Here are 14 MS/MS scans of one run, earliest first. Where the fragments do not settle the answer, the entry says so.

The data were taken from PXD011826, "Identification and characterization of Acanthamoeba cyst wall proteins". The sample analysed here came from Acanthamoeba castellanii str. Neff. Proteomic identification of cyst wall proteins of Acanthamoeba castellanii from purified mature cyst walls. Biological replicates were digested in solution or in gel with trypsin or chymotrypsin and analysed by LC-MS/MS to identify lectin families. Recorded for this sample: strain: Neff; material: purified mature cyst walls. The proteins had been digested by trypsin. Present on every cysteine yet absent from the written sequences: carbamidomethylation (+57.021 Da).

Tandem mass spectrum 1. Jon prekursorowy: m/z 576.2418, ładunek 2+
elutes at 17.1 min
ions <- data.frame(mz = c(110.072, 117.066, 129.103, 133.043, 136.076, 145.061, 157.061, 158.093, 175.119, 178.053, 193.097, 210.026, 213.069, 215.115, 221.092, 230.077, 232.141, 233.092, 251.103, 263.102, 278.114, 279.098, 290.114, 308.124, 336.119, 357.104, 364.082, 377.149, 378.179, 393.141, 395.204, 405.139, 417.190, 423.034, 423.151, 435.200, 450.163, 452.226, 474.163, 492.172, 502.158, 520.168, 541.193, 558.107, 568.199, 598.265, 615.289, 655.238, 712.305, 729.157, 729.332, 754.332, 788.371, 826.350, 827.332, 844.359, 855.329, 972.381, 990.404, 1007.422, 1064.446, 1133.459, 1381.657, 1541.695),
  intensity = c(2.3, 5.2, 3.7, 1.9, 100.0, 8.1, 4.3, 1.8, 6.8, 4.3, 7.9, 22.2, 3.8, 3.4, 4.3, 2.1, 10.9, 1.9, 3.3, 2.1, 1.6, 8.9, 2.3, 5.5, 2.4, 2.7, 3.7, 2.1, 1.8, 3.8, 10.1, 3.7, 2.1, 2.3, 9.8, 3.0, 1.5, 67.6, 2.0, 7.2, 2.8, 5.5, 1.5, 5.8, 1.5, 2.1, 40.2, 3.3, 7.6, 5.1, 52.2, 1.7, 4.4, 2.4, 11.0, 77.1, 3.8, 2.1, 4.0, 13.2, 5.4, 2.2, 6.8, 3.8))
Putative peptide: SGYDNYGYGR, 99%
Bonds covered: 9 of 9 | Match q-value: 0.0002
Assigned peaks: 136.08: Imm-Y; 844.36: y7; 452.23: y4; 729.33: y6; 615.29: y5; 1007.42: y8; 827.33: y7-17; 232.14: y2; 395.20: y3; 423.15: b4; 279.10: int YD; 145.06: b2; 193.10: int GY-28; 712.31: y6-17; 175.12: y1; 308.12: b3; 520.17: b5-17; 1064.45: y9; 117.07: a2; 221.09: int GY; 990.40: y8-17; 393.14: int YDN; 405.14: b4-18; 215.12: y2-17; 251.10: int YD-28; 435.20: y4-17; 826.35: y7-18; 336.12: int GYD; 290.11: b3-18; 230.08: int DN; 598.27: y5-17; 158.09: y1-17; 378.18: y3-17; 278.11: int NY; 450.16: int GYDN

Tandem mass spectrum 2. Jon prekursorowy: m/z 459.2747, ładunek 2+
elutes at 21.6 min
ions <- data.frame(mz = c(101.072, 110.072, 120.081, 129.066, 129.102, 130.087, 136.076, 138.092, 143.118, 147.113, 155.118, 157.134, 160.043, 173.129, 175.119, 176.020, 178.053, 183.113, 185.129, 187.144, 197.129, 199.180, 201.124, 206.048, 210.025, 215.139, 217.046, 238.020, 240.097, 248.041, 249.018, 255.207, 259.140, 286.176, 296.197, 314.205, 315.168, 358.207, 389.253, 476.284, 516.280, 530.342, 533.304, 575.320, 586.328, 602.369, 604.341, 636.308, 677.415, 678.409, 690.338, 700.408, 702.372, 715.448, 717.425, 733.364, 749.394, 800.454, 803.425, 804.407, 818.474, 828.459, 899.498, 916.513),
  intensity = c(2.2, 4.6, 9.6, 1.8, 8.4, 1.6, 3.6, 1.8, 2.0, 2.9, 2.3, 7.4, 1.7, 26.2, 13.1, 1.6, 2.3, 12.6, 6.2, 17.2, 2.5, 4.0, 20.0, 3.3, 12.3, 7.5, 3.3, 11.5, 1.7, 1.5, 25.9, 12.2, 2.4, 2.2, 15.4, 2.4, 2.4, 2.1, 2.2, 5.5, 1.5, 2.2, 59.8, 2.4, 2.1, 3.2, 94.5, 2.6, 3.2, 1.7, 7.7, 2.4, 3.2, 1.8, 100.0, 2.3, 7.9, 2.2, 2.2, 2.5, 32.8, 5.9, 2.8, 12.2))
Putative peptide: VTLAGSLTR, 99%
Bonds covered: 7 of 8 | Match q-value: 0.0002
Assigned peaks: 717.43: y7; 604.34: y6; 533.30: y5; 818.47: y8; 173.13: a2; 201.12: b2; 187.14: int TL-28; 296.20: b3-18; 175.12: y1; 183.11: b2-18; 215.14: int TL; 157.13: int LA-28; 185.13: int LA; 476.28: y4; 197.13: int TL-18; 259.14: y2-17; 314.21: b3; 389.25: y3; 286.18: int TLA; 101.07: int AG-28; 586.33: y6-18; 129.07: int AG; 516.28: y5-17

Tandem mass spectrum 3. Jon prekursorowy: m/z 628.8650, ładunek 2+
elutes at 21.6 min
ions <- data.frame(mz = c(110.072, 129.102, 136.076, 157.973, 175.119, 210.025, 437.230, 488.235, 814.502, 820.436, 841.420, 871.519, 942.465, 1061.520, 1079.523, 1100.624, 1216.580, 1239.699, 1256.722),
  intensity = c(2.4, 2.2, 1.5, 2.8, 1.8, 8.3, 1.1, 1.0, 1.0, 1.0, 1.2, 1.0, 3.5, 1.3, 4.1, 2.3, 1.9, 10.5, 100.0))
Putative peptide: RFVNVVVGPGGR, 90%
Bonds covered: 4 of 11 | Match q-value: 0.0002
Assigned peaks: 1256.72: precursor; 1100.62: y11; 175.12: y1; 871.52: b8; 814.50: b7

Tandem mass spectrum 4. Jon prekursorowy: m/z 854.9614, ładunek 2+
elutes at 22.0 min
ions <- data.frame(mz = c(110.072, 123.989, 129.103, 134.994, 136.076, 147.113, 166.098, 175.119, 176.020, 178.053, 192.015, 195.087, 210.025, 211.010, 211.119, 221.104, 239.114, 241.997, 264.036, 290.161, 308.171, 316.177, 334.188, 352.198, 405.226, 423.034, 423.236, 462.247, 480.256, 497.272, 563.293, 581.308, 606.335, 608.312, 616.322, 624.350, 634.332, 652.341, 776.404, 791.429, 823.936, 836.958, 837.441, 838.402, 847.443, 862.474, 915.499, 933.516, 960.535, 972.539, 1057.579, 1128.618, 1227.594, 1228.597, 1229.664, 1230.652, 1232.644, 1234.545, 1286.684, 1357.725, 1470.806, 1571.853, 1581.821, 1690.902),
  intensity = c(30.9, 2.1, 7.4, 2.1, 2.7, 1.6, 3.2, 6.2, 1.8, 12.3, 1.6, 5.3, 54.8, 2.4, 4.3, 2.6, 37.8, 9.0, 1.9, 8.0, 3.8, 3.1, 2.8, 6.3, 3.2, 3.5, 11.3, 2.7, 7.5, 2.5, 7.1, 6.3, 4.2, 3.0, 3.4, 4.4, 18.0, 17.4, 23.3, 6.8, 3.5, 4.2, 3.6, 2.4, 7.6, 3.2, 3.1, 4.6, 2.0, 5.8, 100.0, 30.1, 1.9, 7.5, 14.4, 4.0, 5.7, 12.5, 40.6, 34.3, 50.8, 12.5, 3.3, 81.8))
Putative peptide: HTLAGTAPLAPAQYAAR, 99%
Bonds covered: 13 of 16 | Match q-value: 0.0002
Assigned peaks: 1057.58: y10; 1470.81: y15; 1286.68: y13; 239.11: b2; 1357.73: y14; 110.07: Imm-H; 1128.62: y11; 776.40: y7; 634.33: b7-18; 652.34: b7; 1229.66: b13; 1571.85: y16; 423.24: b4; 847.44: y8; 480.26: b5; 563.29: b6-18; 352.20: b3; 581.31: b6; 175.12: y1; 933.52: b10; 624.35: a7; 211.12: a2; 606.34: b13-18^2+; 405.23: b4-18; 862.47: b9; 915.50: b10-18; 608.31: y5; 334.19: b3-18; 462.25: b5-18; 136.08: Imm-Y; 221.10: b2-18; 960.54: y9

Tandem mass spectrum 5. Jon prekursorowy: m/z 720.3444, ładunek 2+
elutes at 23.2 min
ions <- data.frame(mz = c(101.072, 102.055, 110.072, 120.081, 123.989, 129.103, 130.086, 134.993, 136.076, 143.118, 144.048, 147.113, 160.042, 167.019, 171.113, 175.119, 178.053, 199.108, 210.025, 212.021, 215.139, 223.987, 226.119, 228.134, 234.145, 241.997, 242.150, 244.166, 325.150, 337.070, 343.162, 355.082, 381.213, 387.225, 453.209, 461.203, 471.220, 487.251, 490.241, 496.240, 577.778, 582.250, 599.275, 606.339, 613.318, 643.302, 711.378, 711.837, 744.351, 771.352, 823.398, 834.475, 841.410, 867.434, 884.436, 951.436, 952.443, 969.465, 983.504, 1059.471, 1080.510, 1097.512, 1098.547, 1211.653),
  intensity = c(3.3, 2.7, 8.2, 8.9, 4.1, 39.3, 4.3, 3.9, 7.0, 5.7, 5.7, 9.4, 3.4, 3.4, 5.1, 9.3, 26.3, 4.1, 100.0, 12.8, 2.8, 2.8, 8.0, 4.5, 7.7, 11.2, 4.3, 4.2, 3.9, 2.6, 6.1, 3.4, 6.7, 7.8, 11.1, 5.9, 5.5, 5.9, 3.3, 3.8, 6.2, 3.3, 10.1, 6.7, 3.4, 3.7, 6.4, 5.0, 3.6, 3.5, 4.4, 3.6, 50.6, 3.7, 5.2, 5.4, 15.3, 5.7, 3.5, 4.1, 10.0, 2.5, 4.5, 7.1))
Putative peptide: [Acetyl]-GDKQQPTFDFSK, 99%
Bonds covered: 10 of 11 | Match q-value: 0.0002
Assigned peaks: 841.41: y7; 129.10: y1-18; 952.44: y8-17; 453.21: b4-18; 599.28: b5; 1080.51: y9-17; 147.11: y1; 120.08: Imm-F; 234.15: y2; 381.21: y3; 343.16: b3; 461.20: int PTFD; 969.47: y8; 471.22: b4; 711.84: precursor-17^2+; 823.40: y7-18; 130.09: y1-17; 1059.47: b9; 325.15: b3-18; 496.24: y4; 643.30: y5; 744.35: y6; 613.32: y10^2+; 582.25: b5-17; 101.07: Imm-Q; 1097.51: y9

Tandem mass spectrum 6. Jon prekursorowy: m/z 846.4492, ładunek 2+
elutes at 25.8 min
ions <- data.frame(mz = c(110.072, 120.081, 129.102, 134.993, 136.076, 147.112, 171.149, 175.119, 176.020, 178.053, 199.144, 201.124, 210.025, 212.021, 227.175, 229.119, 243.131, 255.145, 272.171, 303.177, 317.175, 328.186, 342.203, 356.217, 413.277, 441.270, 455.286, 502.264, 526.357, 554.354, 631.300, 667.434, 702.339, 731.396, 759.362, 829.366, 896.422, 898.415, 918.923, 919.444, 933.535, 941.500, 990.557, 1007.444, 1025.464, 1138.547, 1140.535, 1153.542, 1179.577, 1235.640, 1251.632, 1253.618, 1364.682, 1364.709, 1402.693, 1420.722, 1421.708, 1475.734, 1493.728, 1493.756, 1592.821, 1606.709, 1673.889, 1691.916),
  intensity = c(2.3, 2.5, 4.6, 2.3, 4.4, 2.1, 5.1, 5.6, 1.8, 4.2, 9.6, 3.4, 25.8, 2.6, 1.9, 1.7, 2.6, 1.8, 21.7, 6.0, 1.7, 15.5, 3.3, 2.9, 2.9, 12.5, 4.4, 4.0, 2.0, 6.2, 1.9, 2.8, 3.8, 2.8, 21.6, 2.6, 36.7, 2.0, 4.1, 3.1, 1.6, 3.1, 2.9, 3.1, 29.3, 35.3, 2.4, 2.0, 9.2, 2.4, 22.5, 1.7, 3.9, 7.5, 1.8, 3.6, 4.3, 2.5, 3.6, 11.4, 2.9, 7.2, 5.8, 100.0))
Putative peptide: VVELLLEHGAETEPR, 99%
Bonds covered: 13 of 14 | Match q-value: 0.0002
Assigned peaks: 896.42: y8; 1138.55: y10; 1025.46: y9; 1251.63: y11; 272.17: y2; 759.36: y7; 328.19: b3; 441.27: b4; 1493.76: y13; 199.14: b2; 1364.71: y12; 554.35: b5; 175.12: y1; 171.15: a2; 455.29: int VELL; 502.26: y4; 702.34: y6; 1420.72: b13; 201.12: int VE-28; 342.20: int VEL; 1007.44: y9-18; 413.28: a4; 1592.82: y14; 990.56: b9; 356.22: int ELL; 667.43: b6; 243.13: int EL; 1475.73: y13-18; 110.07: Imm-H; 526.36: a5; 227.18: int LL; 631.30: y5; 255.15: y2-17; 229.12: int VE; 933.54: b8

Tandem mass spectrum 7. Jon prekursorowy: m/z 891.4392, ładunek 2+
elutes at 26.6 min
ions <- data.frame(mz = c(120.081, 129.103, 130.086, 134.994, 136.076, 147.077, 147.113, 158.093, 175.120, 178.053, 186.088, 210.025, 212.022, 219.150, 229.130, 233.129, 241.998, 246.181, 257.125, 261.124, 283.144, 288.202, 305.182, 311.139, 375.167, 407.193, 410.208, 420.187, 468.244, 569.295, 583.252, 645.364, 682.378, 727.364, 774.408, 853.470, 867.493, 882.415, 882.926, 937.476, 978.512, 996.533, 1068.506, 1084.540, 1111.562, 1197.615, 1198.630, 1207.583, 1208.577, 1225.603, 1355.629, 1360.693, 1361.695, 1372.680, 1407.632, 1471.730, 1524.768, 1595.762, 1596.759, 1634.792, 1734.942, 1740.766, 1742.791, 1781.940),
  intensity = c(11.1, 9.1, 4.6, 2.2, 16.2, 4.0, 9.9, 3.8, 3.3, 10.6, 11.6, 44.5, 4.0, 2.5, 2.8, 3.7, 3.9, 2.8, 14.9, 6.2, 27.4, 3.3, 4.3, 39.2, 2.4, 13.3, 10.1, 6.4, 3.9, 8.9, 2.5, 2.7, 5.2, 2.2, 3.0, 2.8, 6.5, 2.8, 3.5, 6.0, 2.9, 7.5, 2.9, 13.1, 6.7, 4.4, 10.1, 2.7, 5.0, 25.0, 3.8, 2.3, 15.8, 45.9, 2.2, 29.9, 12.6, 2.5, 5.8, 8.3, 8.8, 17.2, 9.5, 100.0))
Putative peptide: FYVFNDEGKITYGTK, 99%
Bonds covered: 12 of 14 | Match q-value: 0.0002
Assigned peaks: 1372.68: y12; 311.14: b2; 1471.73: y13; 283.14: a2; 1225.60: y11; 136.08: Imm-Y; 120.08: Imm-F; 410.21: b3; 147.11: y1; 129.10: y1-18; 569.30: y5; 1634.79: y14; 996.53: y9; 1111.56: y10; 867.49: y8; 682.38: y6; 1208.58: y11-17; 130.09: y1-17; 305.18: y3; 468.24: y4; 882.93: precursor-17^2+; 978.51: y9-18; 1207.58: y11-18; 727.36: y13-18^2+
Another precursor seems to contribute: NAAYYIFYERDQVK [z=2] - 186.09: b2; 246.18: y2; 257.13: b3; 420.19: b4; 583.25: b5; 645.36: y5; 774.41: y6; 937.48: y7; 1084.54: y8; 1360.69: y10

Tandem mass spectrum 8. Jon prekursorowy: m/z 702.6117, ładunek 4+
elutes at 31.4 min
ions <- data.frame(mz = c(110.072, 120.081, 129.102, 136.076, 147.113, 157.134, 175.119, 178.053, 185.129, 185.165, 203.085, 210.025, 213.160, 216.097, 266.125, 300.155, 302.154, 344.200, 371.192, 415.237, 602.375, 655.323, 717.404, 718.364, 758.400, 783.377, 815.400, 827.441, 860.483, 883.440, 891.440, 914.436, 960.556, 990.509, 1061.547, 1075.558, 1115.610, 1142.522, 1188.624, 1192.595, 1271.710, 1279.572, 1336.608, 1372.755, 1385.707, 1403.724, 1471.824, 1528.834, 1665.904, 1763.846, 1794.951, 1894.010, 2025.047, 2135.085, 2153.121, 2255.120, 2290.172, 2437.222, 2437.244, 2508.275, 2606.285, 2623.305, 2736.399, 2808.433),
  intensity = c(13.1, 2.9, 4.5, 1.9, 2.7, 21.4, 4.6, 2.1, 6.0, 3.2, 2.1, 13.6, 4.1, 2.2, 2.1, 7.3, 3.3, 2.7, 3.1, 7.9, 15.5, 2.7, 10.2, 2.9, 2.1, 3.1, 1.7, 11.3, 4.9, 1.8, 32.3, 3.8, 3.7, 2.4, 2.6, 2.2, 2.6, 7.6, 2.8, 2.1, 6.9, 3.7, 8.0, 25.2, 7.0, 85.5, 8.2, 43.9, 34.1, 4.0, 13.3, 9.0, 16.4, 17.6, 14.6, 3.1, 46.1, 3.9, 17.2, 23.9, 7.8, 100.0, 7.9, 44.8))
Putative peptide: AIDAFHQMVEHGVTGVAIVDDTGRLR, 99%
Bonds covered: 19 of 25 | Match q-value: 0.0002
Assigned peaks: 2623.31: y24; 2290.17: y21; 1528.83: y15; 1665.90: y16; 1372.76: y13; 2508.28: y23; 157.13: a2; 2135.09: y20-18; 2437.24: y22; 2025.05: y19; 602.38: y5; 2153.12: y20; 1794.95: y17; 110.07: Imm-H; 717.40: y6; 1894.01: y18; 1471.82: y14; 1336.61: b12; 2736.40: y25; 2606.29: y24-17; 1142.52: b10; 300.16: b3; 1271.71: y12; 185.13: b2; 175.12: y1; 213.16: int IV; 1763.85: b17; 1279.57: b11; 185.17: int IV-28; 783.38: b7; 371.19: b4; 120.08: Imm-F; 655.32: b6; 1115.61: y10; 266.13: int HQ; 815.40: y7-17

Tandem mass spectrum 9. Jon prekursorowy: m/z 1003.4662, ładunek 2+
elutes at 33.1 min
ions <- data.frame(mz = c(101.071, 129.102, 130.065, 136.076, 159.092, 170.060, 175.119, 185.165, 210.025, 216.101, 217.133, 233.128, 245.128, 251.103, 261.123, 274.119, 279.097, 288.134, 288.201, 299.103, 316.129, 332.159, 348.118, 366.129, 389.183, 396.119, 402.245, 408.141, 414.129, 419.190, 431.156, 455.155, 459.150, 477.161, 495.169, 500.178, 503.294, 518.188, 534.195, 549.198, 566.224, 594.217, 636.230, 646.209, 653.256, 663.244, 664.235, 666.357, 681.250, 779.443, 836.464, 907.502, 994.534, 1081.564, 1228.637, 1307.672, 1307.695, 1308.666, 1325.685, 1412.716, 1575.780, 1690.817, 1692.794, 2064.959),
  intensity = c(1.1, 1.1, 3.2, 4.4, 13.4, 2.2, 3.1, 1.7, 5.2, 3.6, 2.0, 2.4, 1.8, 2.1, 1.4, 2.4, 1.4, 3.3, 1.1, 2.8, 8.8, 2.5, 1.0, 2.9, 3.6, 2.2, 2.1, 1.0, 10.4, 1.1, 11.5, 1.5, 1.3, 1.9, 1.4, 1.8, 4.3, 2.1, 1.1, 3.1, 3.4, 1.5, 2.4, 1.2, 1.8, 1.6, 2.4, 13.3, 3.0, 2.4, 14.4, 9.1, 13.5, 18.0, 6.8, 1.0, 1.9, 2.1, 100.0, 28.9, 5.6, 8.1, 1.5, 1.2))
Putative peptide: WEDYSPFSSAGIYTNIR, 99%
Bonds covered: 15 of 16 | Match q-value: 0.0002
Assigned peaks: 1325.69: y12; 1412.72: y13; 1081.56: y10; 836.46: y7; 994.53: y9; 159.09: Imm-W; 666.36: y5; 431.16: b3; 907.50: y8; 316.13: b2; 1690.82: y15; 1228.64: y11; 1575.78: y14; 136.08: Imm-Y; 503.29: y4; 566.22: a4; 288.13: a2; 175.12: y1; 681.25: b5; 366.13: int DYS; 332.16: int SPF; 779.44: y6; 1308.67: y12-17; 251.10: int YS; 402.25: y3; 217.13: int PF-28; 245.13: int PF; 653.26: a5; 663.24: b5-18; 594.22: b4; 495.17: int EDYS; 279.10: int DY; 288.20: y2; 419.19: int SPFS; 408.14: int EDY; 348.12: int DYS-18; 1307.67: y12-18

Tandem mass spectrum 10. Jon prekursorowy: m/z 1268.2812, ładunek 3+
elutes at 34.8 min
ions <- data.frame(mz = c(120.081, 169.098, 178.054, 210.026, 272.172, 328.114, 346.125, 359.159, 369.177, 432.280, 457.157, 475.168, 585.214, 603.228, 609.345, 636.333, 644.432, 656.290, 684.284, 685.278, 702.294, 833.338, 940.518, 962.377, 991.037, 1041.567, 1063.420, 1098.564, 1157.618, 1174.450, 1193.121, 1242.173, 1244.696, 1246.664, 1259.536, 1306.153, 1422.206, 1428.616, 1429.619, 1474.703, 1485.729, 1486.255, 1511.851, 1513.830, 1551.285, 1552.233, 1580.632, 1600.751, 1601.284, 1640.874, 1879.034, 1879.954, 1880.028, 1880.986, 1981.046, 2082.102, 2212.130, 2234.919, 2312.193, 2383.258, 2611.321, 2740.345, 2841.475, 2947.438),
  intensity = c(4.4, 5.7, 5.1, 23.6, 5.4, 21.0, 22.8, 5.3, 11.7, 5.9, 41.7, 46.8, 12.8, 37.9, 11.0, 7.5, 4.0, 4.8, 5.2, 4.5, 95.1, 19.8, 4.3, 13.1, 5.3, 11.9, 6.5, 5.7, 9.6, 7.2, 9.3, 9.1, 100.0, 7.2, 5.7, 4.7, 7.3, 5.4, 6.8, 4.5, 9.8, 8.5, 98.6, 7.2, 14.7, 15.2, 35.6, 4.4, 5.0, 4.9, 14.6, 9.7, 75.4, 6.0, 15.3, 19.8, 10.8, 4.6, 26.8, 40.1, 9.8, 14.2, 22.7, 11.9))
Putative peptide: [Acetyl]-SDTEQVMETEEVATETTPAAEPAVPEKMDVLTALK, 99%
Bonds covered: 18 of 34 | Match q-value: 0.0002
Assigned peaks: 1244.70: y11; 1511.85: y14; 702.29: b6; 1880.03: y18; 475.17: b4; 457.16: b4-18; 2383.26: y23; 603.23: b5; 2312.19: y22; 346.13: b3; 2841.48: y27; 328.11: b3-18; 833.34: b7; 2082.10: y20; 1981.05: y19; 1551.29: y29^2+; 2740.35: y26; 962.38: b8; 585.21: b5-18; 1041.57: y20^2+; 369.18: int PAAE; 2611.32: y25; 1485.73: y28^2+; 1174.45: b10-18; 1063.42: b9; 432.28: y4; 169.10: int PA; 991.04: y19^2+; 359.16: int TEQ; 684.28: b6-18; 1640.87: y15; 685.28: b6-17; 940.52: y18^2+; 644.43: y6

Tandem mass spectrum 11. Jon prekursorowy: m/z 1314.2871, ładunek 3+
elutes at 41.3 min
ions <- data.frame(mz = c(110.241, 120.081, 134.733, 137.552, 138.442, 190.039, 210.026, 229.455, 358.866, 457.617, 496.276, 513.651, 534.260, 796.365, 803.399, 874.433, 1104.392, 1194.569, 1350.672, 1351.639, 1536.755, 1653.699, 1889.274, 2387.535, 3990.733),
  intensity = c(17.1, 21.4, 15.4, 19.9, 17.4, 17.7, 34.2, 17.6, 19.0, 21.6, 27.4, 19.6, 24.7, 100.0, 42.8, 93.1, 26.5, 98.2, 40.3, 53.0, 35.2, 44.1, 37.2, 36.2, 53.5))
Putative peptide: IGAERFEAPECMFNPALVDQESVGVGELVFDCINK, 60%
Assigned peaks: 796.37: y6; 1194.57: y10; 874.43: b8; 803.40: b7; 1350.67: y12; 1536.76: y14; 534.26: y4; 120.08: Imm-F

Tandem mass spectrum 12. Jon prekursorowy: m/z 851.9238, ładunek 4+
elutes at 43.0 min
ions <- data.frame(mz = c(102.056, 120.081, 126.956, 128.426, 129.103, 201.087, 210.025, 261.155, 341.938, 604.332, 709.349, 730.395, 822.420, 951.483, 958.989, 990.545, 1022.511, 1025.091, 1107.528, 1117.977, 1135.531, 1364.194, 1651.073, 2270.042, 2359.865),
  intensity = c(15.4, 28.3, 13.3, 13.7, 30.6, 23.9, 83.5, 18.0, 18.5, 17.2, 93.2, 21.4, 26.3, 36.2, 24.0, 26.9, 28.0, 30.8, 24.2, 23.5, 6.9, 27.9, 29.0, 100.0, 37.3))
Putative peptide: AKADEEQQAEIAELSEAAQKELAEITEAFNK, 60%
Assigned peaks: 2270.04: b21; 709.35: y6; 951.48: y8; 129.10: y1-18; 120.08: Imm-F; 1022.51: y9; 822.42: y7; 201.09: int AE; 261.16: y2; 102.06: Imm-E; 1135.53: b21^2+

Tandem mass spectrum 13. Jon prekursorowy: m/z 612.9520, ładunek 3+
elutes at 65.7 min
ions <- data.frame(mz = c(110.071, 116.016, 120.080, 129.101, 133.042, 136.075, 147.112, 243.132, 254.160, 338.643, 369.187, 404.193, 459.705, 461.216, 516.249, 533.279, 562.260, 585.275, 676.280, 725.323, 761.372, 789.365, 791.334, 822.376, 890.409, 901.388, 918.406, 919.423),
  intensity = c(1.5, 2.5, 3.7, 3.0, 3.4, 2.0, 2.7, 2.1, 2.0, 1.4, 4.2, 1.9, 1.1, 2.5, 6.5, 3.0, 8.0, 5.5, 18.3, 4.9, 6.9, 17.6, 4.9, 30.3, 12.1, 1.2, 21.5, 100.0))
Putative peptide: GGYWPDGKGCCPEIIK, 85%
Bonds covered: 3 of 15 | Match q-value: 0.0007
Assigned peaks: 919.42: y7; 918.41: b9; 890.41: y15^2+; 133.04: Imm-C(cam); 129.10: y1-18; 147.11: y1; 243.13: int EI; 136.08: Imm-Y; 901.39: b9-17; 459.71: b9^2+

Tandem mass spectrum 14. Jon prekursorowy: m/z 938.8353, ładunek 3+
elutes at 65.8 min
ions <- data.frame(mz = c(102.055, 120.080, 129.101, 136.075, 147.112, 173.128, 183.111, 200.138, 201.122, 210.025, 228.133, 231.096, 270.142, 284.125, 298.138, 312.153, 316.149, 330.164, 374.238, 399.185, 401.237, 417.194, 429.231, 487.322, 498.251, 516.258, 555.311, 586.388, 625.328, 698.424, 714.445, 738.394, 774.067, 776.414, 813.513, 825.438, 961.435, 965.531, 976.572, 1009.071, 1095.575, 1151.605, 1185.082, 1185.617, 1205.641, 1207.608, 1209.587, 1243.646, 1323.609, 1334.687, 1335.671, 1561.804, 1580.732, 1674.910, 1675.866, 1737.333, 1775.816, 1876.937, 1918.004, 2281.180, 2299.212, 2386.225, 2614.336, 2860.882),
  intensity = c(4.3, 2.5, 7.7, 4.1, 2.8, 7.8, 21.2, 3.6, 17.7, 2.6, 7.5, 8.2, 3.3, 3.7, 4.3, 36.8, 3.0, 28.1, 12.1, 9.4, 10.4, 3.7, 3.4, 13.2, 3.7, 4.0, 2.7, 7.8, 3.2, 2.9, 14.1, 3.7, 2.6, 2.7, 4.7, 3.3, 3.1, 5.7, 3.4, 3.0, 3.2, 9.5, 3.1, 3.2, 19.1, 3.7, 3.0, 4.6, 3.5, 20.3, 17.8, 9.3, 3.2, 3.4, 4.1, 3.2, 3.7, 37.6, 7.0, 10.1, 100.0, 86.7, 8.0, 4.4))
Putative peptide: VTEVSPADVNKLNIEGGDYVQVINIK, 99%
Bonds covered: 15 of 25 | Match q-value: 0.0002
Assigned peaks: 2299.21: y21; 2386.23: y22; 312.15: b3-18; 330.16: b3; 183.11: b2-18; 1334.69: y12; 1205.64: y11; 201.12: b2; 714.45: y6; 487.32: y4; 374.24: y3; 401.24: a4; 2281.18: y21-18; 1561.80: y14; 231.10: int TE; 2614.34: y24; 586.39: y5; 173.13: a2; 129.10: y1-18; 228.13: int LN; 813.51: y7; 298.14: int EVS-18; 102.06: Imm-E; 136.08: Imm-Y; 516.26: b5; 498.25: b5-18; 417.19: int TEVS; 200.14: int LN-28; 429.23: b4; 976.57: y8; 1674.91: y15; 625.33: int PADVNK; 316.15: int EVS; 147.11: y1